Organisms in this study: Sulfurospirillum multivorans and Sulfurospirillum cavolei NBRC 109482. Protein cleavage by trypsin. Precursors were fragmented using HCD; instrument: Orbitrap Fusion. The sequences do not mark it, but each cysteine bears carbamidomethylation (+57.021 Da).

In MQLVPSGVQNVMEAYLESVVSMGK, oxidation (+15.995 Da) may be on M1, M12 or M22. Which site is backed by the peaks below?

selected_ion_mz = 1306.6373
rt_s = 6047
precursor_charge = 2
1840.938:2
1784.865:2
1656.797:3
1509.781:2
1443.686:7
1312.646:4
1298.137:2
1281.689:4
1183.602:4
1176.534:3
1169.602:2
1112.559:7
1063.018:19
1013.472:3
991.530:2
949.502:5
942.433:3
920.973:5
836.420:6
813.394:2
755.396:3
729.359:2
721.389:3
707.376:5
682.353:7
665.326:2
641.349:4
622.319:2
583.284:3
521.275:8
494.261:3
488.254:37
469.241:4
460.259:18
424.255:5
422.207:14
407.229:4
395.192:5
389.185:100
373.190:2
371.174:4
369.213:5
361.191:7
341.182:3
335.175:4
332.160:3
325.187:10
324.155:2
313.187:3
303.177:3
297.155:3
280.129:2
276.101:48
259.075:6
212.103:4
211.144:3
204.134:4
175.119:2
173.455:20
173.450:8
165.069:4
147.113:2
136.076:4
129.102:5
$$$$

M1 carries the modification: M[Oxidation]QLVPSGVQNVMEAYLESVVSMGK. b2 at 276.101, b3 at 389.185 and b4 at 488.254 will fit M1 but will not fit M12. The signal assigned to b2 at 276.101, b3 at 389.185 and b4 at 488.254 is compatible with M1 and not with M22.

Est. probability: 99%
Peak assignments:
- 129.102: y1-H2O
- 136.076: imm. Y
- 147.113: y1
- 204.134: y2
- 212.103: b2-CH4SO
- 259.075: b2-NH3
- 276.101: b2
- 325.187: b3-CH4SO
- 335.175: y3
- 341.182: internal VPSG
- 361.191: a3
- 371.174: b3-H2O
- 389.185: b3
- 422.207: y4
- 424.255: b4-CH4SO
- 460.259: a4
- 469.241: internal PSGVQ
- 488.254: b4
- 521.275: y5
- 583.284: internal PSGVQN
- 707.376: y7
- 729.359: b7
- 836.420: y8
- 949.502: y9
- 1063.018: y20++
- 1112.559: y10
- 1169.602: b11
- 1183.602: y11
- 1298.137: p-NH3++
- 1312.646: y12
- 1443.686: y13
- 1656.797: y15
- 1784.865: y16